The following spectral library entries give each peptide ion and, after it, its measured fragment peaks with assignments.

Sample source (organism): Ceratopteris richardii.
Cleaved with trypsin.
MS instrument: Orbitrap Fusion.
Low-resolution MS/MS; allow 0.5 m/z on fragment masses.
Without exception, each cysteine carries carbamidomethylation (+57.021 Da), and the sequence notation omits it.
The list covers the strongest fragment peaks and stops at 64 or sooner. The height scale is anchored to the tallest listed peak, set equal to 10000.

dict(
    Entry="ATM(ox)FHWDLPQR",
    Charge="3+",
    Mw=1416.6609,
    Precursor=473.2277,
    masses=np.array([173.00, 200.88, 246.21, 280.07, 302.69, 316.05, 370.42, 395.32, 400.18, 401.26, 407.90, 416.05, 417.09, 425.07, 428.54, 437.96, 444.25, 445.14, 446.09, 447.05, 449.60, 450.33, 452.19, 453.08, 454.07, 455.14, 456.44, 457.88, 458.69, 460.76, 461.80, 463.87, 464.71, 465.35, 467.19, 467.89, 496.05, 500.91, 509.87, 513.31, 522.24, 549.76, 550.54, 551.45, 564.24, 568.50, 586.30, 587.44, 593.45, 595.43, 596.81, 603.19, 623.17, 623.90, 627.48, 628.32, 629.34, 644.55, 646.51, 670.08, 673.68, 674.66, 678.69, 679.47]),
    heights=np.array([788, 675, 696, 673, 790, 648, 873, 1967, 4851, 1652, 1255, 3291, 948, 886, 775, 730, 1479, 675, 2157, 745, 3682, 691, 728, 6982, 761, 3057, 1221, 1150, 1263, 2612, 1042, 5049, 3428, 743, 10000, 1040, 1545, 2610, 1713, 1736, 711, 2406, 1138, 1152, 860, 623, 923, 671, 717, 701, 879, 623, 9014, 7129, 703, 1720, 1019, 869, 1549, 788, 1453, 829, 1503, 2532]),
    assignment=["b2", "", "", "", "b5(2+)", "", "", "", "y3", "y3 13C", "y6(2+)", "y9(3+)", "", "", "", "", "", "", "", "", "y10(3+)", "", "", "b7(2+)", "", "", "", "", "", "", "", "", "", "", "b4", "", "", "b8-H2O(2+)", "b8(2+)", "y4", "", "", "", "", "", "", "", "", "", "", "", "", "y9(2+)", "", "", "y5", "", "", "", "", "y10(2+)", "", "", ""]
)
Confidence: very strong